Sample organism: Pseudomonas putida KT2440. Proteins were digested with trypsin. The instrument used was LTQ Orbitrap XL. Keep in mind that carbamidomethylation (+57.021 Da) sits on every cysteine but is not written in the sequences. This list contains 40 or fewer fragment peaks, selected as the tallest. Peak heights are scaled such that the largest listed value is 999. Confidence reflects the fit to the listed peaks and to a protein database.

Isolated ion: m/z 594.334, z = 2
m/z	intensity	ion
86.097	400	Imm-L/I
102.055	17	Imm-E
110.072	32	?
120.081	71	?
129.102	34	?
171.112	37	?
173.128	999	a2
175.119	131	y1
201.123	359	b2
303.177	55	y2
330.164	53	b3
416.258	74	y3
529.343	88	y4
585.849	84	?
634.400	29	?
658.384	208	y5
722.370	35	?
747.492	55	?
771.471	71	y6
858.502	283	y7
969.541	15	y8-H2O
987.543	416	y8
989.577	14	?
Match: SIESLEILQR
Confidence: very strong
Modified residues: none; Formula: C51H90N14O18; Theoretical neutral mass: 1186.6558 Da; Protein match: Uncharacterized protein (PP_1788, Q88LY8); Organism: Pseudomonas putida; Observed mass: 1186.653 Da; Order taken from the database: S1-I2